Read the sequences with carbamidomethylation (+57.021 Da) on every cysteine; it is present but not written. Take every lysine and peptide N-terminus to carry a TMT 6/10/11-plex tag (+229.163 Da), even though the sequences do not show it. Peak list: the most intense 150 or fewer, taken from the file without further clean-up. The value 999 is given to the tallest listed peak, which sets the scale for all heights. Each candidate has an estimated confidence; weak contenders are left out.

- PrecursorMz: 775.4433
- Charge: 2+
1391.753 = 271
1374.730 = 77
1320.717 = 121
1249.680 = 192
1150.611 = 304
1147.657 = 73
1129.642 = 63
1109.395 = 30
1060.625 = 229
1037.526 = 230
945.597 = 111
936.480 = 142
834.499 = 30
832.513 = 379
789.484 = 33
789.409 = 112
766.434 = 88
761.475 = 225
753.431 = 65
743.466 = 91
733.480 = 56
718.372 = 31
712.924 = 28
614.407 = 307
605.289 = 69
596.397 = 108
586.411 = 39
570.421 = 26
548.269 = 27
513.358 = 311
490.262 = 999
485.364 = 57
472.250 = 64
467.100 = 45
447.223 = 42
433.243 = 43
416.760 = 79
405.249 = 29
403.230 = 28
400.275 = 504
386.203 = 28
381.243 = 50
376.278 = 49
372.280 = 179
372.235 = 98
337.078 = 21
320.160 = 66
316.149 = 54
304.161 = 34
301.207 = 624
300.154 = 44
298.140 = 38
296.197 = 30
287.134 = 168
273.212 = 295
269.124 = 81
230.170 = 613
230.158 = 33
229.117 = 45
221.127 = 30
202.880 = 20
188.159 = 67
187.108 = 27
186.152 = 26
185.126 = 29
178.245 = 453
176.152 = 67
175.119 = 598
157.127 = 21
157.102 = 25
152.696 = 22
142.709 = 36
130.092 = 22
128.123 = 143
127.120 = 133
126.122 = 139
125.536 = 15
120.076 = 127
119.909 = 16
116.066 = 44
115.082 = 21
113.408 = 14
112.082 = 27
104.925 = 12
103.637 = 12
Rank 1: AVLTFALDSVER (99%)
Modified residues: only the fixed ones
Formula: C67[13C]4H117N16[15N]O21
Precursor error: +0.4 ppm
Intensity explained: 78%
Cleavages seen: 11 of 11
Peaks accounted for: 126.122 tag reporter, 127.120 tag reporter, 128.123 tag reporter, 175.119 y1, 187.108 int(SV), 229.117 int(LD), 230.170 cleaved tag, 273.212 a1, 287.134 y2-NH3, 298.140 int(LDS-H2O), 300.154 int(ALD), 301.207 b1, 304.161 y2, 316.149 int(LDS), 320.160 int(TFA), 372.280 a2, 386.203 y3-NH3, 400.275 b2, 403.230 y3, 433.243 int(LTFA), 447.223 int(FALD), 472.250 y4-H2O, 485.364 a3, 490.262 y4, 513.358 b3, 586.411 a4, 596.397 b4-H2O, 605.289 y5, 614.407 b4, 718.372 y6, 733.480 a5, 743.466 b5-H2O, 761.475 b5, 766.434 precursor-H2O 2+, 789.409 y7, 832.513 b6, 936.480 y8, 945.597 b7, 1037.526 y9, 1060.625 b8, 1129.642 b9-H2O, 1147.657 b9, 1150.611 y10, 1249.680 y11

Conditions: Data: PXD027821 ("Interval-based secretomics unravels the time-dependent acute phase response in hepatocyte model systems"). Organism of origin: Homo sapiens. Sample conditions: material: secretome (cell culture supernatant). Proteins were subjected to digestion with trypsin. Mass spectrometer used: Q Exactive.